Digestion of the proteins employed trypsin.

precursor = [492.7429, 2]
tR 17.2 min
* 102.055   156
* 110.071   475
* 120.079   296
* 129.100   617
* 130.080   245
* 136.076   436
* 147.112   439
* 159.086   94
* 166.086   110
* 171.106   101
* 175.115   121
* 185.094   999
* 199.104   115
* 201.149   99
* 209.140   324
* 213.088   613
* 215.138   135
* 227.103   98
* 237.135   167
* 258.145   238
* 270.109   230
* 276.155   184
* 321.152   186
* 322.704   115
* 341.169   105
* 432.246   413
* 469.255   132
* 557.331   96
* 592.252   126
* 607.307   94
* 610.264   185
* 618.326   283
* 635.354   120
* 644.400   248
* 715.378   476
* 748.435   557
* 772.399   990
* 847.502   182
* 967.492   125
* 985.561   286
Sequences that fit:
1. [Delta:H(2)C(2)]-ADGPWGVEK	0.85
Mods: an acetaldehyde adduct on the N-terminus | Mass error: +0.0 ppm | Intensity explained: 48% | Bonds covered: 7 of 8 | Order not shown by the fragments: A1-D2
Matched peaks:
* 185.094 = a2
* 772.399 = y7
* 213.088 = b2
* 715.378 = y6
* 147.112 = y1
* 432.246 = y4
* 618.326 = y5
* 258.145 = y2-H2O
* 270.109 = b3
* 610.264 = b6
* 276.155 = y2
* 102.055 = immonium E
* 592.252 = b6-H2O